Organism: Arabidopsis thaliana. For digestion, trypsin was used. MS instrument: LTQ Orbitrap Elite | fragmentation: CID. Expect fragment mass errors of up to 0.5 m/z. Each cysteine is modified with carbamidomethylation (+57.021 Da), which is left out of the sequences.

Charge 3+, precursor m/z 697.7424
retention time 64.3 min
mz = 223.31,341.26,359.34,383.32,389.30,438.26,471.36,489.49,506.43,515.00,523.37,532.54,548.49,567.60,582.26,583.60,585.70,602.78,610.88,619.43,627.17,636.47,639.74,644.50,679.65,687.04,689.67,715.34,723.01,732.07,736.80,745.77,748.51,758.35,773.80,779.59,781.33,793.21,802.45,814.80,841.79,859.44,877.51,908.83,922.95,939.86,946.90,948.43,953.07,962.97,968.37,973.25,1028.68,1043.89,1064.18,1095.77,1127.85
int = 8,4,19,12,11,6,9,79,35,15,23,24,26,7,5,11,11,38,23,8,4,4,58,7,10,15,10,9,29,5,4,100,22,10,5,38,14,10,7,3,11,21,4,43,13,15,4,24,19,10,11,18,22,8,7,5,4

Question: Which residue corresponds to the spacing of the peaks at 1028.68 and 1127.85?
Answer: The observed gap, 99.17, agrees with the residue mass of valine (V), 99.07.

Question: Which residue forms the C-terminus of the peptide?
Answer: That is lysine (K).

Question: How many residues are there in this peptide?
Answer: Peptide length = 19 residues.

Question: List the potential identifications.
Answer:
1) LRVPTPNVSVVDLVINVEK [very high, 99%]

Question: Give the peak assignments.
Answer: 489.49 y4, 602.78 y5, 814.80 y7, 1028.68 y9, 515.00 y9^2+, 1127.85 y10, 567.60 b5, 877.51 b8, 532.54 b10^2+, 582.26 b11^2+, 639.74 b12^2+, 745.77 b14^2+, 802.45 b15^2+, 859.44 b16^2+, 908.83 b17^2+, 973.25 b18^2+, 471.36 y4-18, 687.04 b13-18^2+, 736.80 b14-18^2+, 793.21 b15-18^2+

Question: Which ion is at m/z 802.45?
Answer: The identity of the m/z 802.45 peak is b15^2+: the first 15 residues (LRVPTPNVSVVDLVI), charge 2+.

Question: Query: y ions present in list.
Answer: y4, y5, y7, y9 and y10.